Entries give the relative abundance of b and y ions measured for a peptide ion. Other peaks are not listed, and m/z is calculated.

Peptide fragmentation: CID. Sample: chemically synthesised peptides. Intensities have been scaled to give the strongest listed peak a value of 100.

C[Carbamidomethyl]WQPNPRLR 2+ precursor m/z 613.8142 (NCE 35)
175.1190 14 y1
271.1821 6 y4^2+
288.2030 11 y2
328.2036 3 y5^2+
347.1172 51 b2
376.7299 26 y6^2+
440.7592 18 y7^2+
444.3041 2 y3
475.1758 61 b3
526.7584 18 b8^2+
533.7989 11 y8^2+
541.3569 30 y4
572.2286 15 b4
655.3998 4 y5
686.2715 4 b5
752.4526 88 y6
783.3243 2 b6
880.5112 13 y7
939.4254 16 b7
1052.5094 100 b8
1066.5905 1 y8

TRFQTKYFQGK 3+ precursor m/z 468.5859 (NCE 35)
147.1128 6 y1
204.1343 10 y2
240.1343 1 y4^2+
258.1561 9 b2
267.1452 1 b4^2+
317.6690 2 b5^2+
321.6659 12 y5^2+
332.1928 8 y3
381.7165 2 b6^2+
385.7134 7 y6^2+
405.2245 6 b3
436.2372 7 y7^2+
463.2481 8 b7^2+
479.2613 32 y4
533.2831 29 b4
536.7823 5 b8^2+
573.8007 11 y9^2+
600.8116 5 b9^2+
634.3307 43 b5
642.3246 100 y5
762.4257 15 b6
770.4196 7 y6
871.4672 3 y7
925.4890 1 b7
999.5258 1 y8
1072.5575 1 b8
1146.5942 1 y9

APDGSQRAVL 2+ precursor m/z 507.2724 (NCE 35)
169.0972 3 b2
231.1703 2 y2
284.1241 8 b3
302.2074 1 y3
337.2032 1 y6^2+
341.1456 1 b4
356.6723 5 b7^2+
392.1908 14 b8^2+
423.2274 4 y8^2+
428.1776 35 b5
441.7250 86 b9^2+
458.3085 3 y4
471.7538 100 y9^2+
556.2361 1 b6
586.3671 3 y5
673.3992 5 y6
712.3373 3 b7
730.4206 16 y7
783.3744 5 b8
845.4476 28 y8
882.4428 3 b9
942.5003 1 y9

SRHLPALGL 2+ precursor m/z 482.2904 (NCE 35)
189.1234 7 y2
244.1404 4 b2
247.6453 1 b4^2+
296.1717 4 b5^2+
302.2074 10 y3
331.6903 33 b6^2+
360.7238 1 y7^2+
373.2445 3 y4
381.1993 8 b3
388.2323 100 b7^2+
416.7430 82 b8^2+
438.7743 2 y8^2+
470.2973 67 y5
494.2834 66 b4
583.3813 7 y6
591.3362 4 b5
662.3733 26 b6
720.4403 5 y7
775.4573 15 b7
832.4788 6 b8

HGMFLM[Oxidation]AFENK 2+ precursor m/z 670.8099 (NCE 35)
195.0876 19 b2
261.1557 37 y2
326.1281 25 b3
367.1617 16 b6^2+
378.1733 1 y6^2+
390.1983 10 y3
402.6802 4 b7^2+
473.1966 27 b4
476.2144 7 b8^2+
508.2495 6 y8^2+
537.2667 34 y4
540.7357 16 b9^2+
586.2806 41 b5
597.7571 19 b10^2+
602.2805 6 y10^2+
608.3038 41 y5
733.3160 37 b6
755.3392 39 y6
804.3531 59 b7
868.4233 49 y7
951.4216 79 b8
1015.4918 80 y8
1080.4641 93 b9
1146.5322 84 y9
1194.5071 31 b10
1203.5537 100 y10

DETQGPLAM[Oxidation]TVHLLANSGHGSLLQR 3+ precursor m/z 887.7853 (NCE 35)
303.1775 1 y2
346.1245 5 b3
405.7327 3 y7^2+
416.2616 2 y3
434.2434 2 y8^2+
474.1831 3 b4
477.7594 3 y9^2+
529.3456 2 y4
531.2045 7 b5
534.7809 2 y10^2+
570.2994 6 y11^2+
616.3777 4 y5
626.8415 4 y12^2+
628.2573 2 b6
673.3992 8 y6
683.3835 7 y13^2+
705.3401 4 b13^2+
741.3414 4 b7
751.9130 20 y14^2+
761.8821 7 b14^2+
797.4007 3 b15^2+
801.4471 7 y15^2+
810.4581 7 y7
812.3785 7 b8
851.9710 13 y16^2+
867.4796 12 y8
897.9382 1 b17^2+
926.4489 6 b18^2+
954.5115 4 y9
959.4139 2 b9
961.0073 28 y18^2+
1017.5493 3 y19^2+
1023.4891 2 b20^2+
1060.4615 2 b10
1066.0757 100 y20^2+
1067.0051 23 b21^2+
1068.5544 7 y10
1139.5916 8 y11
1158.6157 17 y22^2+
1159.5299 4 b11
1180.0892 6 b23^2+
1209.1395 14 y23^2+
1244.1184 5 b24^2+
1252.6757 4 y12
1273.6609 1 y24^2+
1296.5889 2 b12
1365.7598 1 y13
1409.6730 2 b13
1502.8186 2 y14
1593.7941 1 b15
1601.8871 1 y15
1702.9347 1 y16
1707.8370 1 b16
1794.8690 1 b17
1849.9701 1 y17
1851.8905 1 b18

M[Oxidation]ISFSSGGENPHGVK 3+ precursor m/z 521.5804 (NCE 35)
147.1128 1 y1
152.1050 1 y3^2+
220.6344 1 y4^2+
246.1812 1 y2
261.1267 8 b2
269.1608 1 y5^2+
303.2027 3 y3
326.1823 2 y6^2+
348.1588 3 b3
390.7036 1 y7^2+
419.2143 2 y8^2+
440.2616 2 y4
447.7250 6 y9^2+
491.2411 8 y10^2+
495.2272 2 b4
534.7571 12 y11^2+
537.3143 5 y5
582.2592 1 b5
608.2913 16 y12^2+
630.7693 1 b12^2+
651.8073 100 y13^2+
659.2800 1 b13^2+
669.2913 1 b6
708.3493 7 y14^2+
708.8143 7 b14^2+
726.3127 1 b7
780.3999 1 y7
783.3342 1 b8
837.4213 1 y8
894.4428 1 y9
912.3768 1 b9
981.4749 1 y10
1026.4197 1 b10
1068.5068 1 y11
1215.5753 1 y12
1317.5529 1 b13

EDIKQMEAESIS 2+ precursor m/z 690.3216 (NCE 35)
219.1339 4 y2
245.0768 3 b2
306.1660 15 y3
358.1609 6 b3
373.1811 2 b6^2+
435.2086 11 y4
437.7024 1 b7^2+
473.2209 3 b8^2+
486.2558 5 b4
506.2457 17 y5
511.7448 1 y9^2+
537.7422 18 b9^2+
568.2868 6 y10^2+
581.2582 100 b10^2+
635.2883 12 y6
637.8003 82 b11^2+
745.3549 17 b6
766.3287 5 y7
874.3975 34 b7
894.3873 10 y8
945.4346 26 b8
1022.4823 10 y9
1074.4772 68 b9
1135.5664 2 y10
1161.5093 35 b10
1250.5933 1 y11
1274.5933 1 b11

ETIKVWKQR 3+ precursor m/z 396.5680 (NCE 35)
152.0924 4 y2^2+
175.1190 17 y1
216.1399 4 y3^2+
231.0975 7 b2
286.1761 3 b5^2+
303.1775 22 y2
309.1795 13 y4^2+
344.1816 3 b3
358.7137 22 y5^2+
379.2158 13 b6^2+
422.7612 23 y6^2+
431.2725 15 y3
443.2633 1 b7^2+
472.2766 1 b4
479.3033 100 y7^2+
529.8271 14 y8^2+
617.3518 2 y4
716.4202 2 y5
757.4243 1 b6
844.5152 1 y6
885.5193 1 b7

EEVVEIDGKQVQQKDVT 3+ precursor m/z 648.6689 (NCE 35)
219.1339 1 y2
259.0925 2 b2
295.6609 1 y5^2+
334.1609 1 y3
358.1609 2 b3
359.6901 1 y6^2+
409.2243 1 y7^2+
457.2293 2 b4
462.2558 2 y4
473.2536 1 y8^2+
500.2533 1 b9^2+
537.3011 1 y9^2+
564.2826 3 b10^2+
586.2719 1 b5
590.3144 5 y5
623.3253 25 y11^2+
677.8461 1 b12^2+
679.8674 30 y12^2+
699.3560 1 b6
718.3730 7 y6
741.8754 1 b13^2+
744.3887 100 y13^2+
793.9229 45 y14^2+
805.9229 1 b14^2+
814.3829 1 b7
817.4414 2 y7
843.4570 21 y15^2+
863.4363 2 b15^2+
871.4044 1 b8
912.9705 29 b16^2+
945.5000 1 y8
999.4993 1 b9
1127.5579 2 b10
1130.6165 1 y10
1226.6263 1 b11
1245.6433 1 y11
1354.6849 1 b12
1482.7434 1 b13

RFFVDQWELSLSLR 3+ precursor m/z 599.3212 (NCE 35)
175.1190 8 y1
188.1212 1 y3^2+
226.1263 2 b3^2+
275.6605 3 b4^2+
288.1792 26 y5^2+
288.2030 26 y2
304.1768 1 b2
344.7213 16 y6^2+
375.2350 87 y3
397.2032 7 b6^2+
409.2425 5 y7^2+
451.2452 6 b3
488.3191 63 y4
490.2429 43 b7^2+
502.2822 17 y8^2+
550.3137 22 b4
554.7642 75 b8^2+
566.3115 12 y9^2+
575.3511 100 y5
611.3062 69 b9^2+
654.8222 69 b10^2+
665.3406 11 b5
673.3591 4 y11^2+
688.4352 81 y6
711.3643 31 b11^2+
754.8802 60 b12^2+
793.3992 37 b6
811.4223 13 b13^2+
817.4778 32 y7
820.4276 4 y13^2+
979.4785 16 b7
1003.5571 4 y8
1108.5210 11 b8
1131.6157 1 y9
1221.6051 1 b9
1308.6372 1 b10